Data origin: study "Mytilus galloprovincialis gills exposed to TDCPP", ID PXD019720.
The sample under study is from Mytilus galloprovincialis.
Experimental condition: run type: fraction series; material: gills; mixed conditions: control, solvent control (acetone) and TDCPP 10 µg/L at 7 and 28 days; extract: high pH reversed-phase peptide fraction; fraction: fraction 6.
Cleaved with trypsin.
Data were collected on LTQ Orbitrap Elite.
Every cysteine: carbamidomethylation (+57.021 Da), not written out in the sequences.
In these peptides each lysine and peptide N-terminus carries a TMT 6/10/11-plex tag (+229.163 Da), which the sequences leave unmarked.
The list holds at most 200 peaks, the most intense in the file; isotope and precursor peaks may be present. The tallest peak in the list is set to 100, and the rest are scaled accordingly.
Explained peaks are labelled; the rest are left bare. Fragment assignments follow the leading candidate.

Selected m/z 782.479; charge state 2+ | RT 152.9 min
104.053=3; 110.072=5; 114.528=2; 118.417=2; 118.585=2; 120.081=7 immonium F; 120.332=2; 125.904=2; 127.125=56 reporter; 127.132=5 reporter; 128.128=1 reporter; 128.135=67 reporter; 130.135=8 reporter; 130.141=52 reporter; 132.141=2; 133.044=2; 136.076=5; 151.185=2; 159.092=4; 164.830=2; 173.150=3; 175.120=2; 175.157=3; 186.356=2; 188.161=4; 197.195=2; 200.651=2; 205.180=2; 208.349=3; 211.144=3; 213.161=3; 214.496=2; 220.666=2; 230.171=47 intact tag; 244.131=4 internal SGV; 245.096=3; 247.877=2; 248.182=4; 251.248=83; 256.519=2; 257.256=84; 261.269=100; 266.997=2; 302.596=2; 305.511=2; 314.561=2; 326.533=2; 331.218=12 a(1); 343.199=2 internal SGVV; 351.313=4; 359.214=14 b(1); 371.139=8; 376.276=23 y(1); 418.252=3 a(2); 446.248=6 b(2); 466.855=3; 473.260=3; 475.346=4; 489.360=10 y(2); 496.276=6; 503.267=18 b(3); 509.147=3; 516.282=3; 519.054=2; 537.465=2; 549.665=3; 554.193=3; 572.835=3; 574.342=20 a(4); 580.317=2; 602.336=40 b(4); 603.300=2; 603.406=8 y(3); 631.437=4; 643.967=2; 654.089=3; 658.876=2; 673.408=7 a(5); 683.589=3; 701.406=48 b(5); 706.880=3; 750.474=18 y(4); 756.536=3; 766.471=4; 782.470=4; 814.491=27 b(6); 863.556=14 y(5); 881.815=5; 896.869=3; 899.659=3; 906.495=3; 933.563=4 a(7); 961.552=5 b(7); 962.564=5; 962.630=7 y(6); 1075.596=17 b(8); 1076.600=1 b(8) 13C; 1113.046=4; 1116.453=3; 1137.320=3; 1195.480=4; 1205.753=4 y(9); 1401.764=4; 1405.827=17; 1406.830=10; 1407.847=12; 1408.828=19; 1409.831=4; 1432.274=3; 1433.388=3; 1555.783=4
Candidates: {"ESGVVIFNLK": 0.99}
Modified residues: only the fixed ones
Chemical formula: C67[13C]8H124N14[15N]2O19
Monoisotopic mass: 1562.9438 Da
Matched intensity: 50%
Protein match: Collagen, type VI, alpha (MGAL_10B022863, A0A8B6H779)
Measured neutral mass: 1562.943 Da